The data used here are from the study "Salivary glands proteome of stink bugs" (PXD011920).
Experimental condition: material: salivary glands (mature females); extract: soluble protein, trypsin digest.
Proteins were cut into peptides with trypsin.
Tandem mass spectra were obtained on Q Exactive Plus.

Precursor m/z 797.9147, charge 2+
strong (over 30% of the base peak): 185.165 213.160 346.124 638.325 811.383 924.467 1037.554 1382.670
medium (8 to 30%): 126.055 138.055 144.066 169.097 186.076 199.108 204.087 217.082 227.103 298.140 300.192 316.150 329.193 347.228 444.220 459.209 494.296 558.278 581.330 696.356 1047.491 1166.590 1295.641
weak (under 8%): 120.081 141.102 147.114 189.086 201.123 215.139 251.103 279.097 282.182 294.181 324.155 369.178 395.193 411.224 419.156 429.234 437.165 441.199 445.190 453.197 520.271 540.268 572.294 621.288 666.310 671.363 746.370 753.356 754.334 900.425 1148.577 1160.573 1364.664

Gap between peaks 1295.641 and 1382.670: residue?
The interval measures 87.029 and matches serine (S), residue mass 87.032.

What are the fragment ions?
147.11 [y1], 347.23 [y3], 494.30 [y4], 581.33 [y5], 696.36 [y6], 811.38 [y7], 924.47 [y8], 1037.55 [y9], 1166.59 [y10], 1295.64 [y11], 1382.67 [y12], 213.16 [b2], 300.19 [b3], 429.23 [b4], 558.28 [b5], 671.36 [b6], 1148.58 [y10-H2O], 1364.66 [y12-H2O], 282.18 [b3-H2O], 411.22 [b4-H2O], 540.27 [b5-H2O], 185.17 [a2], 189.09 [int. SE-CO], 201.12 [int. IS], 217.08 [int. SE], 346.12 [int. SEE], 437.17 [int. DSFS], 459.21 [int. ISEE], 120.08 [F immonium]

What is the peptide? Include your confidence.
{"VISEEILDDSFSLK": "99%"}

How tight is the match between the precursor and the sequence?
Theory gives m/z 797.9142; the error is then +0.7 ppm.

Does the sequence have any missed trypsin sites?
Zero missed sites.

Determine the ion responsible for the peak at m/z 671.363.
That peak, m/z 671.363, is b6: the first 6 residues (VISEEI), charge 1+.